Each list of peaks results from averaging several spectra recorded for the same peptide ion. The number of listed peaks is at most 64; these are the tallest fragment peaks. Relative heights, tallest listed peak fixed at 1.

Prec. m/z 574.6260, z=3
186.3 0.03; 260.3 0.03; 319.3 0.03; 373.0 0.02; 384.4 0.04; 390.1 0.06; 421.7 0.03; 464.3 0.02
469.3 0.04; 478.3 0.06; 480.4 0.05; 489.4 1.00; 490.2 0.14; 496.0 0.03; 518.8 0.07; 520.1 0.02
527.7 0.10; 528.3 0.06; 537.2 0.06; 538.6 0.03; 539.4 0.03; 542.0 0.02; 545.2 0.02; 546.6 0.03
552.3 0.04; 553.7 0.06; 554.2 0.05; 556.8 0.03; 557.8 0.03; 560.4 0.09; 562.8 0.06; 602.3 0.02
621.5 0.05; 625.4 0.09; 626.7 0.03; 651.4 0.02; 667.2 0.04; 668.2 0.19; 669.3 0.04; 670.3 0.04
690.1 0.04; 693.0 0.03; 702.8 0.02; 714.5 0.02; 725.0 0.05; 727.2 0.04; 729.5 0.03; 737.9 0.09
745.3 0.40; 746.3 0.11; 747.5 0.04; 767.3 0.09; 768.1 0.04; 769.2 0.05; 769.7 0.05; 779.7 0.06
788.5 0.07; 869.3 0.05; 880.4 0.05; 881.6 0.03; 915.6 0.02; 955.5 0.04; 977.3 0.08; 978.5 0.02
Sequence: GKPM[Oxidation]DTVPLVMM[Oxidation]AATK (90%); or GKPM[Oxidation]DTVPLVM[Oxidation]MAATK (5%)
Modified residues: oxidation on M4 and oxidation on M12 | Explained intensity: 54% | Protein match: L-arabinose-binding periplasmic protein (araF, P02924) | Position in protein: 120-135 | Residues the ladder does not order: G1-D5, T6-V7, T15-K16
Identified fragments (first sequence): 390.1 y4; 537.2 y5; 668.2 y6; 767.3 y7; 880.4 y8; 489.4 y9²⁺; 545.2 b5; 745.3 b7; 421.7 b8²⁺; 955.5 b9; 478.3 b9²⁺; 527.7 b10²⁺; 737.9 b14²⁺; 669.3 y6 13C; 746.3 b7 13C; 881.6 y8 13C

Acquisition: The analysed material came from Escherichia coli. Fragmentation by CID. Expect fragment mass errors of up to 0.5 m/z.